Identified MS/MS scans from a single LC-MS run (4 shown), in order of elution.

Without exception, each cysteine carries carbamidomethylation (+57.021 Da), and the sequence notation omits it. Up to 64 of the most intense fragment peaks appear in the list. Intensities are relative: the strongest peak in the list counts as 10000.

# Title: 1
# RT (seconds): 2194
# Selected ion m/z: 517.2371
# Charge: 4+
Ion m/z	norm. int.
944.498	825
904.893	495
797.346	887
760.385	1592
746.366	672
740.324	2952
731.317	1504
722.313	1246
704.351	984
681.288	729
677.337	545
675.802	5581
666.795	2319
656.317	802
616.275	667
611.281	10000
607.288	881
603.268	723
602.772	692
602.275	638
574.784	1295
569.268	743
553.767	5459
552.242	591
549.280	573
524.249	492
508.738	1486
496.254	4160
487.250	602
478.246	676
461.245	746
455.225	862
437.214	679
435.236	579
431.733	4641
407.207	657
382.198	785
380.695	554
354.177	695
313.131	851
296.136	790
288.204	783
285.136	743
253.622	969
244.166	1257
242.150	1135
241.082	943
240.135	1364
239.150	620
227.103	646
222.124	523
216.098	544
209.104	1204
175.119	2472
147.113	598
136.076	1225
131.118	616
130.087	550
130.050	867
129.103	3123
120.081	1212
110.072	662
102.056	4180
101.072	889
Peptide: QKNTNEEDDEVREAMTR isolated at M+1 (0.90)
Molecular formula: C80H133N27O35S; Theoretical neutral mass: 2063.9178 Da; Matched intensity: 64%; Observed mass: 2064.919 Da (M+1 peak)
Marked peaks: 101.072 a1 | 102.056 immonium E | 175.119 y1 | 216.098 int(NT) | 239.150 b2-H2O | 240.135 b2-NH3 | 285.136 b5-NH3++ | 354.177 b3-NH3 | 382.198 y6++ | 407.207 y3 | 431.733 y7++ | 455.225 b4-NH3 | 478.246 y4 | 487.250 y8-H2O++ | 496.254 y8++ | 553.767 y9++ | 569.268 b5-NH3 | 602.275 y10-H2O++ | 602.772 y10-NH3++ | 603.268 y10-NH3++ isotope | 607.288 y5 | 611.281 y10++ | 666.795 y11-H2O++ | 675.802 y11++ | 731.317 y12-H2O++ | 740.324 y12++ | 746.366 y6-NH3 | 797.346 y13++ | 904.893 y15++

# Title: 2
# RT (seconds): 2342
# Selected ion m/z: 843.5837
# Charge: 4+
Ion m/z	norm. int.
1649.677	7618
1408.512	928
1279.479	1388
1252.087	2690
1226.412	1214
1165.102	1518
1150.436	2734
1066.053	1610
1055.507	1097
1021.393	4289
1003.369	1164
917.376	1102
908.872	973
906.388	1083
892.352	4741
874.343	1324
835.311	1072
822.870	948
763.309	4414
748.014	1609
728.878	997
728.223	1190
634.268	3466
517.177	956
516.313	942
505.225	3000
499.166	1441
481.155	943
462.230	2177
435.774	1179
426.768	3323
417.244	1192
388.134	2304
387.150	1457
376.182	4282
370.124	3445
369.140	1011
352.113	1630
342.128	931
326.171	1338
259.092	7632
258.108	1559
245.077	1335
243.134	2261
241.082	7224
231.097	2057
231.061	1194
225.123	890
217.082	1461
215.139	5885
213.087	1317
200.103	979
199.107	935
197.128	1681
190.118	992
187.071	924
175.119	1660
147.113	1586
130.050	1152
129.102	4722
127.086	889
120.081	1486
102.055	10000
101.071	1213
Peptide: EITDGEEKTEGEEEQEEEEEEEEEEGGDK isolated at M+1 (0.90)
Molecular formula: C132H200N32O71; Theoretical neutral mass: 3369.3023 Da; Matched intensity: 49%; Observed mass: 3370.306 Da (M+1 peak)
Marked peaks: 101.071 immonium Q | 102.055 a1 | 129.102 y1-H2O | 147.113 y1 | 215.139 a2 | 225.123 b2-H2O | 243.134 b2 | 326.171 b3-H2O | 369.140 int(EEQ-H2O) | 370.124 int(EEE-H2O) | 376.182 y4 | 387.150 int(EEQ) | 388.134 int(EEE) | 505.225 y5 | 517.177 int(EEEE) | 634.268 y6 | 763.309 y7 | 874.343 y8-H2O | 892.352 y8 | 908.872 b16-NH3++ | 917.376 b16++ | 1021.393 y9 | 1150.436 y10 | 1279.479 y11 | 1408.512 y12

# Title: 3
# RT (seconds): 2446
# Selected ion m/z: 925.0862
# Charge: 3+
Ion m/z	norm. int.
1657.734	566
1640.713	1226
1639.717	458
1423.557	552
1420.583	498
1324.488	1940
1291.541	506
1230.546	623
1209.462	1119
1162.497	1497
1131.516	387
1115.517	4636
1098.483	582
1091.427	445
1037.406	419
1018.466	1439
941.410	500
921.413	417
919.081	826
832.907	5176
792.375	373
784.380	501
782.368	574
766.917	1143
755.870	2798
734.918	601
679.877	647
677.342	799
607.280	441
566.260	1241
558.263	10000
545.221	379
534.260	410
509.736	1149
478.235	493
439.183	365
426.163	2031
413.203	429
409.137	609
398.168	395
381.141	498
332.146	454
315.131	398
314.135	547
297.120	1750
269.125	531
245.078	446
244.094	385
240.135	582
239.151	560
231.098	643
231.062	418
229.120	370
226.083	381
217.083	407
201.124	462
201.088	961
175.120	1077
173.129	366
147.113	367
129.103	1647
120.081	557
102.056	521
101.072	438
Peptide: QKDGQELSNDLDAQDPPEDMKQDR isolated at M+1 (0.90)
Molecular formula: C111H178N34O47S; Theoretical neutral mass: 2771.2304 Da; Matched intensity: 27%; Observed mass: 2772.237 Da (M+1 peak)
Marked peaks: 101.072 a1 | 102.056 immonium E | 173.129 int(LS-CO) | 175.120 y1 | 201.124 int(LS) | 217.083 int(ED-CO) | 229.120 int(DL) | 239.151 b2-H2O | 240.135 b2-NH3 | 244.094 int(QD) | 245.078 int(ED) | 297.120 int(GQE-H2O) | 315.131 int(GQE) | 439.183 int(DPPE) | 509.736 y8++ | 677.342 y5 | 782.368 b7-NH3 | 792.375 y6 | 919.081 prec-NH3+++ | 921.413 y7 | 1018.466 y8 | 1098.483 b10-NH3 | 1230.546 y10 | 1639.717 b15-H2O | 1640.713 b15-NH3 | 1657.734 b15

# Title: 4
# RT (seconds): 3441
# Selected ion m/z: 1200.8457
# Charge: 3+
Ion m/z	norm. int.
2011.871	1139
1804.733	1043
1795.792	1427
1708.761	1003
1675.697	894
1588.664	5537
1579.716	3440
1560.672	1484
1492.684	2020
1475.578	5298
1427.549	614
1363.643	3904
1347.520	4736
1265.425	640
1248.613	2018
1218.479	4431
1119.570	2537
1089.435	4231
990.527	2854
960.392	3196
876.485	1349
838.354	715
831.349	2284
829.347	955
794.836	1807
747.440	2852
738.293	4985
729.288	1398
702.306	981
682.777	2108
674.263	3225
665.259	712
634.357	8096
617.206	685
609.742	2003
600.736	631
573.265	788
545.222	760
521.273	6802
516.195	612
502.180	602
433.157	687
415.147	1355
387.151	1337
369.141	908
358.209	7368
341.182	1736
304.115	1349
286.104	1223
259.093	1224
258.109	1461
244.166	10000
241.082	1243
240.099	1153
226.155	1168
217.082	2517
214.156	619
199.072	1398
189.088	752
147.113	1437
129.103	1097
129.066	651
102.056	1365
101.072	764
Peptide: TGEEREEEEEEQISESESEDEENEIIYNPK isolated at M+1 (0.90)
Molecular formula: C146H223N37O69; Theoretical neutral mass: 3598.5078 Da; Matched intensity: 95%; Observed mass: 3599.515 Da (M+1 peak)
Marked peaks: 101.072 immonium Q | 102.056 immonium E | 129.103 y1-H2O | 147.113 y1 | 189.088 int(SE-CO) | 199.072 int(SE-H2O) | 217.082 int(SE) | 226.155 y2-H2O | 240.099 int(EQ-H2O) | 241.082 int(EE-H2O) | 244.166 y2 | 258.109 int(EQ) | 259.093 int(EE) | 286.104 int(SES-H2O) | 304.115 int(SES) | 341.182 y3-NH3 | 358.209 y3 | 369.141 int(EEQ-H2O) | 387.151 int(EEQ) | 433.157 int(SESE) | 502.180 int(EENE) | 516.195 int(EEEQ) | 521.273 y4 | 545.222 b9++ | 573.265 b5 | 600.736 b10-H2O++ | 609.742 b10++ | 634.357 y5 | 665.259 b11-H2O++ | 674.263 b11++ | 702.306 b6 | 729.288 b12-H2O++ | 738.293 b12++ | 747.440 y6 | 794.836 b13++ | 829.347 b14-H2O++ | 831.349 b7 | 838.354 b14++ | 876.485 y7 | 960.392 b8 | 990.527 y8 | 1089.435 b9 | 1119.570 y9 | 1218.479 b10 | 1248.613 y10 | 1347.520 b11 | 1363.643 y11 | 1475.578 b12 | 1492.684 y12 | 1560.672 a13 | 1579.716 y13 | 1588.664 b13 | 1675.697 b14 | 1708.761 y14 | 1795.792 y15 | 1804.733 b15 | 2011.871 y17

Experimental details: Derived from Homo sapiens. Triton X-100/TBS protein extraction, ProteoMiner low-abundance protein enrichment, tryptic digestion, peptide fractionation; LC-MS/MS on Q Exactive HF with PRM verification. Experimental condition: material: bladder tissue; method: LC-MS/MS, Q Exactive HF. Digested with trypsin. Fragmented using HCD.